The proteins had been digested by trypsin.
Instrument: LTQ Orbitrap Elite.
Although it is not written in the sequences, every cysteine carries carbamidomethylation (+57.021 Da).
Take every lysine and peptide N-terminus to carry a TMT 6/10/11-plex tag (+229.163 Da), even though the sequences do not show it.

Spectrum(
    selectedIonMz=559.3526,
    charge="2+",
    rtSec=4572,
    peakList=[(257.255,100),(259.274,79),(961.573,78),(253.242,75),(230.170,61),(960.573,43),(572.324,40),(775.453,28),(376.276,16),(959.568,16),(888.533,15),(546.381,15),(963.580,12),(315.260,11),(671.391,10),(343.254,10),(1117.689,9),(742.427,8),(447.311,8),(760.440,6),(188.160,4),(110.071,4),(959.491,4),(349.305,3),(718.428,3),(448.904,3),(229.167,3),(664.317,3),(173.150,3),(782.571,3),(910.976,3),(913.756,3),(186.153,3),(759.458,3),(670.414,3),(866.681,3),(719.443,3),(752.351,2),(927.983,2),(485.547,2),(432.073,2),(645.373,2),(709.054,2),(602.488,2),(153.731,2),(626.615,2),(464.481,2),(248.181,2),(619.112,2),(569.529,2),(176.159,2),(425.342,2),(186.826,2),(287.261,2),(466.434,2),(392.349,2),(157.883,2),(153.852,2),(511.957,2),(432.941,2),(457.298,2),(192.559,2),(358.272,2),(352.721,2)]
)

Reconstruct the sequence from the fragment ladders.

Given a precursor m/z of 559.3526 and a charge of 2+, the neutral mass equals 1116.691 Da.

y series from the C-terminal end, starting value H2O + H+ (19.018):
y1 376.276: +357.258 = K(+229.16)
y2 447.311: +71.035 = A
y3 546.381: +99.070 = V
y5 718.428: +172.047 = perhaps D + G (order unknown)
y6 775.453: +57.025 = G
From the last y ion up to MH+: 342.24 = L/I with the terminal +229.16

The b series goes from the N-terminus, and its starting value is a proton (1.007):
b1 343.254: +342.247 = L/I with the terminal +229.16
b? 457.298: +114.044 = a mass that would fit N, or G + G
b? 572.324: +115.026 = D
b? 671.391: +99.067 = V
b? 742.427: +71.036 = A
From the last b ion to the whole peptide (MH+, less water): 357.26 = K(+229.16)

Joining the ladders at b 457.298 and y 718.428: 57.02 = G

Peptide match IGGDVAK; calc. mass 1116.691 Da. Caveat: nothing in these steps tells L from I.

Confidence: high
Peaks accounted for:
230.170  intact tag
315.260  a1
343.254  b1
376.276  y1
447.311  y2
457.298  b3
546.381  y3
572.324  b4
671.391  b5
718.428  y5
742.427  b6
775.453  y6